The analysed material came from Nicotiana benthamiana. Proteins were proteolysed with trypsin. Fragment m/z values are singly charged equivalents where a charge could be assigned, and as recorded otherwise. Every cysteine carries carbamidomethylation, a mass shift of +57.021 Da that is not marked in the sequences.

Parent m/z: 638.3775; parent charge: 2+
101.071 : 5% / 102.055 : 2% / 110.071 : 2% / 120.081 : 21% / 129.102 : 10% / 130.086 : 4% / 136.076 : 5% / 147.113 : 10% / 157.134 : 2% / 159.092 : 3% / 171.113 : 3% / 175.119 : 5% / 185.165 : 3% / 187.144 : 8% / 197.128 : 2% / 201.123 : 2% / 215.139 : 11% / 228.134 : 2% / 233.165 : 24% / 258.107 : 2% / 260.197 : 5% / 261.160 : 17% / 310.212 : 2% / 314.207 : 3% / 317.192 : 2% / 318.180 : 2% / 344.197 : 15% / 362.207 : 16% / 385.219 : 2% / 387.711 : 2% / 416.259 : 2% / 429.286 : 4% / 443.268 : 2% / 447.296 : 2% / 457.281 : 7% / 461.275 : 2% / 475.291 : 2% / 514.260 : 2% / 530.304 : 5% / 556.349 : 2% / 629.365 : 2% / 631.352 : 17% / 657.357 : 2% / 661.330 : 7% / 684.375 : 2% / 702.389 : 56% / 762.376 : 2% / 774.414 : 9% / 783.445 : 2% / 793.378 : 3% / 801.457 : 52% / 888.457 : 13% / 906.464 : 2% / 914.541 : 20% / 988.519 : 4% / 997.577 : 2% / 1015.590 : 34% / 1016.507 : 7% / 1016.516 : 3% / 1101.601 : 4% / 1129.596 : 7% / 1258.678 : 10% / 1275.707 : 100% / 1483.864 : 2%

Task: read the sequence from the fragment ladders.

The neutral mass is 1274.740 Da for the 2+ precursor at m/z 638.3775.

From the C-terminus, the y series, with water plus one proton (19.018) as its origin:
y1 175.119: +156.101 = R
y3 317.192: +142.073 = maybe A + A
y4 416.259: +99.067 = V
y5 530.304: +114.045 = N
y6 631.352: +101.048 = T
y7 702.389: +71.037 = A
y8 801.457: +99.068 = V
y9 914.541: +113.084 = L/I
y10 1015.590: +101.049 = T
Difference between MH+ and the last y ion: 260.16 = a mass that would fit F + L/I

Start at 1.007 (a proton) and follow the b series from the N-terminus:
b2 261.160: +260.153 = a mass that would fit F + L/I
b3 362.207: +101.047 = T
b4 475.291: +113.084 = L/I

From these steps alone: [260.153]TLVATNV[142.073]R. Leu and Ile weigh the same, so both are written L.

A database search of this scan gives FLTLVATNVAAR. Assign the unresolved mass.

FL accounts for the 260.153 gap (calc. 260.152).
AA accounts for the 142.073 gap (calc. 142.074).
Whole peptide: calculated 1274.735 Da, measured 1274.740.

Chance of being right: 0.99
Ions assigned:
120.08 imm(F)
171.11 int VA
175.12 y1+
187.14 int LT-CO
197.13 int LT-H2O
215.14 int LT
233.17 a2+
261.16 b2+
314.21 int TLV
317.19 y3+
344.20 b3-H2O+
362.21 b3+
416.26 y4+
447.30 a4+
457.28 b4-H2O+
475.29 b4+
530.30 y5+
556.35 b5-H2O+
629.37 p-H2O++
631.35 y6+
684.38 y7-H2O+
702.39 y7+
783.45 y8-H2O+
801.46 y8+
914.54 y9+
997.58 y10-H2O+
1015.59 y10+